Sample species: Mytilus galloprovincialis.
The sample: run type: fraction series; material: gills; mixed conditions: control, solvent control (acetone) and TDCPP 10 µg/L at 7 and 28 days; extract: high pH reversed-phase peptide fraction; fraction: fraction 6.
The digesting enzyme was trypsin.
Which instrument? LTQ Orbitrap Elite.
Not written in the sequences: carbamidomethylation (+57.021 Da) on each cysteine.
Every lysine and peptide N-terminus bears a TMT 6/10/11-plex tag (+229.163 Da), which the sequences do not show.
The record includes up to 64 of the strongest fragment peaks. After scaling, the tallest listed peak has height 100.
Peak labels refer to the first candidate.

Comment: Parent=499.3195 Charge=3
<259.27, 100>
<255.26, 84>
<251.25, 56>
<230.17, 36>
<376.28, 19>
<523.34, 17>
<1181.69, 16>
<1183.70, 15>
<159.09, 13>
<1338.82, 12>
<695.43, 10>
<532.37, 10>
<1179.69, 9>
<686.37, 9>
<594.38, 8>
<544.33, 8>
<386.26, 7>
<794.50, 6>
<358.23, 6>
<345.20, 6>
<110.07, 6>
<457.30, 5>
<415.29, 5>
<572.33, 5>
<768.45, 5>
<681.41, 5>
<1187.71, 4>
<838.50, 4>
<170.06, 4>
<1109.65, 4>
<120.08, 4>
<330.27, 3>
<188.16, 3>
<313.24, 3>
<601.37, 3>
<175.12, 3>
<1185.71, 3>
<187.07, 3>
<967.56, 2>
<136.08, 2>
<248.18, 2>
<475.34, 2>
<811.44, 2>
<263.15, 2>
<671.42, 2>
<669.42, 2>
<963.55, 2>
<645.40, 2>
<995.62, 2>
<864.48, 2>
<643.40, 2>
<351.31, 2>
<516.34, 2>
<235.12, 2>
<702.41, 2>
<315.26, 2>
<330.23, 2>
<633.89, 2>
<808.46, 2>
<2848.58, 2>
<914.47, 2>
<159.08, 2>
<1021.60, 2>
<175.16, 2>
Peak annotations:
m/z 376.28: y1
m/z 475.34: y2
m/z 532.37: y3
m/z 695.43: y4
m/z 794.50: y5
m/z 345.20: b1
m/z 1021.60: b5
m/z 136.08: imm. Y
m/z 230.17: intact tag
Possible sequences:
1. DKVYGVK [good, 90%]
Molecular formula: C61[13C]12H121N12[15N]3O17
Monoisotopic mass: 1494.9378 Da
Error: -0.8 ppm
Intensity explained: 16%
Backbone bonds with an ion: 6 of 6
Precursor neutral mass: 1494.937 Da
Probable second peptide in the scan: GAVDGGLDIPHSNKR, charge 4, m/z 499.28; its peaks: y1 175.12, b2 358.23, b3 457.30, b4 572.33, b6 686.37, b8 914.47, y6 967.56